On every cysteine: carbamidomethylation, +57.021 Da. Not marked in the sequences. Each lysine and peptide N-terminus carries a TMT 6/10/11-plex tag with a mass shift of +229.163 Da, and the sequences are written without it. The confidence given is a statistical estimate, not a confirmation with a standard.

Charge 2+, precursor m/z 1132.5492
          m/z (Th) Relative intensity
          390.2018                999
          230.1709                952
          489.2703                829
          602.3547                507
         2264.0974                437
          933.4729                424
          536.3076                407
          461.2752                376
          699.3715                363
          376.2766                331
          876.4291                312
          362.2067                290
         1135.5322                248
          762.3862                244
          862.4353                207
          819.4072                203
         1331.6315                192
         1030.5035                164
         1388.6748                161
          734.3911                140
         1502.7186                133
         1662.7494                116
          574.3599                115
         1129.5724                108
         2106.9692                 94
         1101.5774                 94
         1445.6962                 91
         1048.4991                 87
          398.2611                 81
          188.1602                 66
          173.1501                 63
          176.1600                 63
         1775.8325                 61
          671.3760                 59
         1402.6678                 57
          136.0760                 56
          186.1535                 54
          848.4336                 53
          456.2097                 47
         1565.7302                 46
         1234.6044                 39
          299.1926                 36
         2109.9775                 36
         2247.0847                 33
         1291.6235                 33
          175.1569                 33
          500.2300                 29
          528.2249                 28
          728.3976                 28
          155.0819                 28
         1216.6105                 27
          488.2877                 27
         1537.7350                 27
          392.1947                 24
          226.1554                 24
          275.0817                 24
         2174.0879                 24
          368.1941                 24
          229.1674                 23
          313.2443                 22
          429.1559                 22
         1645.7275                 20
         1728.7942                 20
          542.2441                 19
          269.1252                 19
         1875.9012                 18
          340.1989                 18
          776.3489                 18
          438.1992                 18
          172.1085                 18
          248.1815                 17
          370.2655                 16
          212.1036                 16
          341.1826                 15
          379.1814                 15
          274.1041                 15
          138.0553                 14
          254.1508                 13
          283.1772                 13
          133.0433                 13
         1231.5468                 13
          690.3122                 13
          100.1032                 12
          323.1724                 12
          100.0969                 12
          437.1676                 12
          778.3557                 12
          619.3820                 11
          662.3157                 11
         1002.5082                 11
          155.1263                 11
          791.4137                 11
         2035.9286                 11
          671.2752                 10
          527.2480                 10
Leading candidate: CVICGGPGVSDAYYCK
P(correct): 99%
Monoisotopic mass: 2263.0841 Da
Bond coverage: 15 of 15
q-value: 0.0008
Protein match: PHD finger-like domain-containing protein 5A (PHF5A, Q7RTV0)
Location: 58-73
Taxon: Homo sapiens
Stretches of unproven order: none
Fragment ions:
| m/z | ion |
|---|---|
| 133.0433 | imm(C(cam)) |
| 136.0760 | imm(Y) |
| 155.0819 | int(GP) |
| 212.1036 | int(GGP) |
| 230.1709 | intact tag |
| 254.1508 | int(PGV) |
| 269.1252 | int(GGPG) |
| 274.1041 | int(SDA) |
| 275.0817 | int(CGG) |
| 341.1826 | int(PGVS) |
| 362.2067 | a1 |
| 376.2766 | y1 |
| 390.2018 | b1 |
| 437.1676 | int(SDAY) |
| 456.2097 | int(PGVSD) |
| 461.2752 | a2 |
| 489.2703 | b2 |
| 527.2480 | int(PGVSDA) |
| 536.3076 | y2 |
| 574.3599 | a3 |
| 602.3547 | b3 |
| 699.3715 | y3 |
| 734.3911 | a4 |
| 762.3862 | b4 |
| 791.4137 | a5 |
| 819.4072 | b5 |
| 848.4336 | a6 |
| 862.4353 | y4 |
| 876.4291 | b6 |
| 933.4729 | y5 |
| 1002.5082 | a8 |
| 1030.5035 | b8 |
| 1048.4991 | y6 |
| 1101.5774 | a9 |
| 1129.5724 | b9 |
| 1135.5322 | y7 |
| 1216.6105 | b10 |
| 1234.6044 | y8 |
| 1291.6235 | y9 |
| 1331.6315 | b11 |
| 1388.6748 | y10 |
| 1402.6678 | b12 |
| 1445.6962 | y11 |
| 1502.7186 | y12 |
| 1537.7350 | a13 |
| 1565.7302 | b13 |
| 1645.7275 | y13-NH3 |
| 1662.7494 | y13 |
| 1728.7942 | b14 |
| 1775.8325 | y14 |
| 2264.0974 | p |

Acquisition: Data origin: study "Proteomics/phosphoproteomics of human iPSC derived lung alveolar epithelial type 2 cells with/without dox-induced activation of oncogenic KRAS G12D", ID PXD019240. The sample under study is from Homo sapiens. Sample details: strain: iPSC line with NKX2-1 GFP and SFTPC tdTomato reporters; material: iPSC-derived alveolar epithelial type 2 cells; genotype: doxycycline-inducible KRAS G12D in AAVS1; extract: whole proteome; tmt mix: doxycycline vs vehicle. Proteins were subjected to digestion with trypsin. The spectra were recorded on Q Exactive HF-X. Note that fragments of known charge are reported as if singly charged.